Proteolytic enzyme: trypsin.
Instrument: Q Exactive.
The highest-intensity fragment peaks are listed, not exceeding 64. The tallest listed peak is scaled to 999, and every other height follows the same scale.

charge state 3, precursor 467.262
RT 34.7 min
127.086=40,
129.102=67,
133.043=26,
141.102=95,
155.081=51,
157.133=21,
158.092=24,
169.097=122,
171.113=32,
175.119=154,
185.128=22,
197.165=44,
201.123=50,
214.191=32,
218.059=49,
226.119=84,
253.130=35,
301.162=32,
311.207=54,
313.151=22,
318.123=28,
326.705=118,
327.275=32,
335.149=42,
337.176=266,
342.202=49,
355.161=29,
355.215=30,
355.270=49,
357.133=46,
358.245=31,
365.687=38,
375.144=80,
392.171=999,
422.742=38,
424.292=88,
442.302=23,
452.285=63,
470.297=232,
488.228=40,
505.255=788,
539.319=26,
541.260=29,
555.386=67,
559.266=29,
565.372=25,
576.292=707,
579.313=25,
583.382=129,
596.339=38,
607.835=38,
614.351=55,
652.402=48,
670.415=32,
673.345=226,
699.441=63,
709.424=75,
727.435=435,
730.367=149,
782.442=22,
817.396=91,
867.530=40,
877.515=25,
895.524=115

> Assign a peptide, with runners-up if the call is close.
KILDISGPALGC[+57.0215]R, very strong

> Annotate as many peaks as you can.
127.086 = GP-CO internal; 133.043 = C(cam) immonium; 141.102 = PA-CO internal; 155.081 = GP internal; 157.133 = AL-CO internal; 158.092 = y_1-NH3; 169.097 = PA internal; 171.113 = LG internal; 175.119 = y_1; 185.128 = AL internal; 201.123 = IS internal; 214.191 = a_2; 218.059 = GC[+57.0215] internal; 226.119 = GPA internal; 253.130 = y_4++; 313.151 = SGPA internal; 318.123 = y_2-NH3; 326.705 = b_6-H2O++; 327.275 = a_3; 335.149 = y_2; 337.176 = y_6++; 342.202 = ILD internal; 355.215 = b_7-H2O++; 355.270 = b_3; 365.687 = y_7++; 375.144 = y_3-NH3; 392.171 = y_3; 442.302 = a_4; 452.285 = b_4-H2O; 470.297 = b_4; 488.228 = y_4-NH3; 505.255 = y_4; 555.386 = a_5; 559.266 = y_5-NH3; 565.372 = b_5-H2O; 576.292 = y_5; 583.382 = b_5; 652.402 = b_6-H2O; 670.415 = b_6; 673.345 = y_6; 699.441 = a_7; 709.424 = b_7-H2O; 727.435 = b_7; 730.367 = y_7; 817.396 = y_8; 867.530 = a_9; 877.515 = b_9-H2O; 895.524 = b_9

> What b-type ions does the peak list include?
b3, b4, b5, b6, b7 and b9.

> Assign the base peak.
m/z 392.171 is y_3: the last 3 residues (GCR), charge 1+.